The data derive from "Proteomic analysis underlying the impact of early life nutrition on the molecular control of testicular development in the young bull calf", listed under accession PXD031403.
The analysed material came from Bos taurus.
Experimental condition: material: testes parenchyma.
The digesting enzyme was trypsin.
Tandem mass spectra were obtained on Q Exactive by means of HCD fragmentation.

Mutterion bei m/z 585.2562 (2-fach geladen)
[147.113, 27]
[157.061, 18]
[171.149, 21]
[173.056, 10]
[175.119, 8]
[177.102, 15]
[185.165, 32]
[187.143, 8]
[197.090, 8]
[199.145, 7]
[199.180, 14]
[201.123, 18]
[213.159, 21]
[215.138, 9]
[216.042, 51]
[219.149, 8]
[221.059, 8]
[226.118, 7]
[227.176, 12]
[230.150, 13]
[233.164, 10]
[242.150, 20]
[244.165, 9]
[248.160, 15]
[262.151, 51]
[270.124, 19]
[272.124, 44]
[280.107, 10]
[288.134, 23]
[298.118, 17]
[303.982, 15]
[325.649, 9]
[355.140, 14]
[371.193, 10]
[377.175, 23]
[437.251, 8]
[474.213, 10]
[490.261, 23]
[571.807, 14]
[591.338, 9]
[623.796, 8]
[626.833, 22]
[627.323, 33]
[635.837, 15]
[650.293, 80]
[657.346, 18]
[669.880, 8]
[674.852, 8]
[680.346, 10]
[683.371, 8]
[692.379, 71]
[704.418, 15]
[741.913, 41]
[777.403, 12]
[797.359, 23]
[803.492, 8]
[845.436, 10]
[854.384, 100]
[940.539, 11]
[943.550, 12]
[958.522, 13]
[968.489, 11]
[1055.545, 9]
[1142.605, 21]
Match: EWGFC[+57.0215]LDSR
ID confidence: 99%
Theoretical neutral mass: 1168.4971 Da | Intensity explained: 30% | Bond coverage: 7 of 8 | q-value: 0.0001 | Precursor neutral mass: 1168.498 Da | Order not shown by the fragments: E1-W2
Annotation: 175.119 [y1] | 262.151 [y2] | 377.175 [y3] | 490.261 [y4] | 650.293 [y5] | 325.649 [y5^2] | 797.359 [y6] | 854.384 [y7] | 298.118 [b2-H2O] | 355.140 [b3-H2O] | 288.134 [a2]
Likely also present: GDVVLQSDHVIETLTK [z=3] - 147.113 [y1] | 173.056 [b2] | 248.160 [y2] | 272.124 [b3] | 371.193 [b4] | 591.338 [y5] | 704.418 [y6] | 803.492 [y7] | 940.539 [y8] | 1142.605 [y10]